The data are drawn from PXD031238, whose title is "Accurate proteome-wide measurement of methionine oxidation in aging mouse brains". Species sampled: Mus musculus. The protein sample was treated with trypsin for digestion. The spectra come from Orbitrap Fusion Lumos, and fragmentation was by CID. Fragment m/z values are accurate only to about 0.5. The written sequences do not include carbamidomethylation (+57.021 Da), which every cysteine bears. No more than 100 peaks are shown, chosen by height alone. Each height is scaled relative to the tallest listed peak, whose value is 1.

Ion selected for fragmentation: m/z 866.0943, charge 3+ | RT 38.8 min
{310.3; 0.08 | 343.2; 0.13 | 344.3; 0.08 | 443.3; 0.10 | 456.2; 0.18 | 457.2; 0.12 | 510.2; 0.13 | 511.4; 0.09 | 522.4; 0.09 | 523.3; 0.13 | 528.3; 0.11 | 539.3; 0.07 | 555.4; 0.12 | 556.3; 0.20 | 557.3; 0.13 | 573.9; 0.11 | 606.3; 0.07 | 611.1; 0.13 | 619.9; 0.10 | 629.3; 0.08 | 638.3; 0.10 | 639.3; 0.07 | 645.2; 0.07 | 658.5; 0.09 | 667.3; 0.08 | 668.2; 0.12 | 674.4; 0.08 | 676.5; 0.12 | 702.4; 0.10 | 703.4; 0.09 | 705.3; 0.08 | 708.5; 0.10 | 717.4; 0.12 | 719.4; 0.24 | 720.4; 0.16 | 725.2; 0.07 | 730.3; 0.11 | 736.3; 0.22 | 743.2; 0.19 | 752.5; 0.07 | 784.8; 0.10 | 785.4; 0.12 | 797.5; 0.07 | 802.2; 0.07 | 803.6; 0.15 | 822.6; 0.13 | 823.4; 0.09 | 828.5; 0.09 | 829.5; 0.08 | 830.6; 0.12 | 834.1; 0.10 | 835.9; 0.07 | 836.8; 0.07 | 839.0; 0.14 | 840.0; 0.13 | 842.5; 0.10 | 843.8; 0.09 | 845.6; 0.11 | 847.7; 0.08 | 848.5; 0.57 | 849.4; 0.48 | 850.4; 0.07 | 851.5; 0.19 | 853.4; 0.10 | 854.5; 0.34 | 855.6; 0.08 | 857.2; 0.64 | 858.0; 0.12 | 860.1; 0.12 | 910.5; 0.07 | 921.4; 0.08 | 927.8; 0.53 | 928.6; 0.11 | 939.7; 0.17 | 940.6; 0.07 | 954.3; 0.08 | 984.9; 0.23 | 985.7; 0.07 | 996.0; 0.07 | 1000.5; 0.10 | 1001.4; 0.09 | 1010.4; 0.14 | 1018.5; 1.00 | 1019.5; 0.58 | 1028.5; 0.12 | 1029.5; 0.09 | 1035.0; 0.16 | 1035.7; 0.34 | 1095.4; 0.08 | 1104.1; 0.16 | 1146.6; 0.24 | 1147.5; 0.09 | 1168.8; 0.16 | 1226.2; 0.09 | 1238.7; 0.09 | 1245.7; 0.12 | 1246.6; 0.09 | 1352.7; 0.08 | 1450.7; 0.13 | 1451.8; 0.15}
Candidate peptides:
1. TSSDHTNPTSPLLVKPSDLSEENK, 99%
Mods: none
Chemical formula: C109H178N30O43
Calculated monoisotopic mass: 2595.2664 Da
Bonds covered: 14 of 23
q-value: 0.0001
From protein: RalBP1-associated Eps domain-containing protein 1 (Reps1, O54916)
Position in protein: 473-496
Organism: Mus musculus
Neutral mass: 2595.261 Da
Labelled peaks: 510.2 = b5-18 or y9(2+), 528.3 = b5, 573.9 = y10(2+), 606.3 = y5, 619.9 = b12(2+), 629.3 = b6, 676.5 = b13(2+), 702.4 = y6-17, 719.4 = y6, 725.2 = b7-18, 743.2 = b7, 784.8 = y14(2+), 803.6 = y22(3+), 828.5 = y15(2+), 921.4 = y8, 927.8 = y17(2+), 939.7 = b18(2+), 984.9 = y18(2+), 996.0 = b19(2+), 1000.5 = y9-18 or a10, 1010.4 = b10-18, 1018.5 = y9, 1019.5 = y9+i, 1028.5 = b10, 1029.5 = b10+i, 1035.0 = y19(2+), 1146.6 = y10, 1147.5 = y10+i, 1168.8 = b22(2+), 1238.7 = b12, 1245.7 = y11, 1246.6 = y11+i, 1450.7 = b14